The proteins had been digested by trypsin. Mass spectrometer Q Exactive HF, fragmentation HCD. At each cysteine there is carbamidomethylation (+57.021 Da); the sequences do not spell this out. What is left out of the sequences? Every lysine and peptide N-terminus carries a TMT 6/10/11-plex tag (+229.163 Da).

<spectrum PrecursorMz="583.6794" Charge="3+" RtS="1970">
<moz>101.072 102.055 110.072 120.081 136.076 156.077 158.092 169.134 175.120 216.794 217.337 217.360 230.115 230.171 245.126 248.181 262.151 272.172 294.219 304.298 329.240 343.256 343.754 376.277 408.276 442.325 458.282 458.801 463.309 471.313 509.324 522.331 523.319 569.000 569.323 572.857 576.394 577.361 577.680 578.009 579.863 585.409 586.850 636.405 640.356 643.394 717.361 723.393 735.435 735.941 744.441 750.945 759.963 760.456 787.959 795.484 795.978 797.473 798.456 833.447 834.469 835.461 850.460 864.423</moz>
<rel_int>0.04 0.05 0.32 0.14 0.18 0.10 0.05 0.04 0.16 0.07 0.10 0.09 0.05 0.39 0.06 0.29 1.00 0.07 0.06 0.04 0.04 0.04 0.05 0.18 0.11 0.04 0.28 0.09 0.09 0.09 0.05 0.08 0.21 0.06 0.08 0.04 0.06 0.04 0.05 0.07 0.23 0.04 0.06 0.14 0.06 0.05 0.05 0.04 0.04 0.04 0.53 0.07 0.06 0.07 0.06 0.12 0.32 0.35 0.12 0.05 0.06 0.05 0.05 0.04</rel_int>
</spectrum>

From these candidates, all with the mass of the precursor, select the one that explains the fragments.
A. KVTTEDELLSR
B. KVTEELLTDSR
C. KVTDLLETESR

Answer: B, KVTEELLTDSR.

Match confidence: very strong
Annotated peaks: 102.055 (imm E) | 158.092 (y1-NH3) | 175.120 (y1) | 230.171 (whole tag) | 245.126 (y2-NH3) | 262.151 (y2) | 294.219 (b1²⁺) | 343.754 (b2²⁺) | 458.801 (b4²⁺) | 523.319 (b5²⁺) | 577.680 (prec-H2O³⁺) | 578.009 (prec-NH3³⁺) | 579.863 (b6²⁺) | 636.405 (b7²⁺) | 735.435 (b9-H2O²⁺) | 735.941 (b9-H2O²⁺ 13C) | 744.441 (b9²⁺) | 787.959 (b10²⁺) | 833.447 (y7)